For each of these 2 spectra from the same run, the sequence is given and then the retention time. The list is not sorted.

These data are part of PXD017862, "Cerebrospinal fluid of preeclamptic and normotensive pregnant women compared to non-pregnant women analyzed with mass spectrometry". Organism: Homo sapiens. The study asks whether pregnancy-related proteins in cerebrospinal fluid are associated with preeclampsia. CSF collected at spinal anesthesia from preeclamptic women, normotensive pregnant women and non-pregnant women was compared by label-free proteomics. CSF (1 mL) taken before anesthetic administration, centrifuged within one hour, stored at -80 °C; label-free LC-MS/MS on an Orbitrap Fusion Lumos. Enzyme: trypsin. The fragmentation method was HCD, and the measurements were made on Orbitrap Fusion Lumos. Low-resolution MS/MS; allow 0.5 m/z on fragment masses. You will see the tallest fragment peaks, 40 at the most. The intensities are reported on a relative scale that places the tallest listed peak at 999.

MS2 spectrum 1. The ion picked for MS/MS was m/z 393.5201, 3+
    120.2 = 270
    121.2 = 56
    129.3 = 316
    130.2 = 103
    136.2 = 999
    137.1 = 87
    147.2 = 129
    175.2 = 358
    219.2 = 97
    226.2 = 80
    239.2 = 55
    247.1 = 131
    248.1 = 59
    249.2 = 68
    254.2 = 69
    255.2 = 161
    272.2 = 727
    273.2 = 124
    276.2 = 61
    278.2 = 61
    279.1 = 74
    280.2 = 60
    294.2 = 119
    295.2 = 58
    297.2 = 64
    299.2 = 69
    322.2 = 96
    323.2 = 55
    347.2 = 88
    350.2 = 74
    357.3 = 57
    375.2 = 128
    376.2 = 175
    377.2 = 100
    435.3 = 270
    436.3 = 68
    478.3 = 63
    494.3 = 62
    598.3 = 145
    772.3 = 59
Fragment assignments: {"175.2": "y1", "272.2": "y2", "435.3": "y3", "598.3": "y4", "772.3": "y6", "478.3": "b4", "254.2": "y2-H2O", "255.2": "y2-NH3", "120.2": "imm F", "136.2": "imm Y", "436.3": "y3 isotope"}
ID: MKFACYYPR
Reliability: 0.99
Alternatives: -
Elution time: 31.7 minutes

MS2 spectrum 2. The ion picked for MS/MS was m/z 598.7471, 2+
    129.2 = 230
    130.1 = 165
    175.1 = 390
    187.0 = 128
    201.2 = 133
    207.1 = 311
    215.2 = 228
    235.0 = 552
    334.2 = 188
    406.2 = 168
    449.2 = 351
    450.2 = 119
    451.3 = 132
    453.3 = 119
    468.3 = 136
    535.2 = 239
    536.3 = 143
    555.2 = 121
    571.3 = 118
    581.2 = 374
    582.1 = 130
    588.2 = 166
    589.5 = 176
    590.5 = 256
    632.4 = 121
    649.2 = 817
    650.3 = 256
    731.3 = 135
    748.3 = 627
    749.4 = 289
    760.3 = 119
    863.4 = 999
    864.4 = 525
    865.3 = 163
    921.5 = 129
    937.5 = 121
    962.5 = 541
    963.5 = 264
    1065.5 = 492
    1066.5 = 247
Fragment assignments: {"175.1": "y1", "406.2": "y3", "535.2": "y4", "649.2": "y5", "748.3": "y6", "863.4": "y7", "962.5": "y8", "1065.5": "y9", "235.0": "b2", "334.2": "b3", "449.2": "b4", "731.3": "y6-NH3", "207.1": "a2", "450.2": "b4 isotope", "650.3": "y5 isotope", "749.4": "y6 isotope", "864.4": "y7 isotope", "963.5": "y8 isotope", "1066.5": "y9 isotope"}
ID: MCVDVNECQR
Reliability: 0.99
Alternatives: -
Elution time: 25.7 minutes